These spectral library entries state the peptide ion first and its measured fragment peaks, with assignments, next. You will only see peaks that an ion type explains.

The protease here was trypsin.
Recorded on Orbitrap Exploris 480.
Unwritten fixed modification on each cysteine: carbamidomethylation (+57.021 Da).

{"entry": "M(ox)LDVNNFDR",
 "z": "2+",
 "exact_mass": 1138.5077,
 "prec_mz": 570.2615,
 "mz": [120.081,175.119,197.129,233.132,261.127,376.154,551.258,665.300,764.368,862.365,879.393,992.475],
 "intensity": [26,26,8,37,12,10,12,39,37,8,100,19],
 "label": ["immonium F","y1","b2-CH4SO","a2","b2","b3","y4","y5","y6","y7-NH3","y7","y8"]}
Match probability: 0.99

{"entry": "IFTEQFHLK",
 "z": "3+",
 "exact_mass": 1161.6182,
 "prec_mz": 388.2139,
 "mz": [110.071,120.081,129.102,130.086,147.113,233.165,544.325,672.380,783.418,801.420,902.471],
 "intensity": [3,100,6,4,6,4,3,4,3,5,9],
 "label": ["immonium H","immonium F","y1-H2O","y1-NH3","y1","a2","y4","y5","y6-H2O","y6","y7"]}
Match probability: 0.99

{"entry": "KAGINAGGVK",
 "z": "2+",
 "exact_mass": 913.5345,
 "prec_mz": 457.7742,
 "mz": [129.102,130.086,147.113,431.262,545.306,669.369,715.422,768.440,786.446],
 "intensity": [51,39,100,3,5,4,17,3,28],
 "label": ["y1-H2O","y1-NH3","y1","y5","y6","b8","y8","b9","y9"]}
Match probability: 0.99

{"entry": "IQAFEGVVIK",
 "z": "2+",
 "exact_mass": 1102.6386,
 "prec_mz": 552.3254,
 "mz": [120.081,129.102,147.113,225.124,242.150,260.197,359.266,515.354,644.397,791.465,862.503,972.550,973.539,990.570],
 "intensity": [100,9,9,6,14,5,8,9,9,10,37,14,9,3],
 "label": ["immonium F","y1-H2O","y1","b2-NH3","b2","y2","y3","y5","y6","y7","y8","y9-H2O","y9-NH3","y9"]}
Match probability: 0.99

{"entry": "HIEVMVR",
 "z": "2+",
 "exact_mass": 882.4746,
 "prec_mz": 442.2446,
 "mz": [110.071,112.087,175.119,201.124,223.155,229.118,251.151,257.161,342.203,360.159,362.183,388.201,405.228,479.261,504.296,615.327,633.338,746.422],
 "intensity": [71,3,22,3,49,3,15,4,3,3,3,5,4,3,19,6,100,77],
 "label": ["immonium H","immonium R-NH3","y1","int(EV-CO)","a2","int(EV)","b2","y2-NH3","int(IEV)","int(EVM)","b3-H2O","y3-NH3","y3","b4","y4","y5-H2O","y5","y6"]}
Match probability: 0.99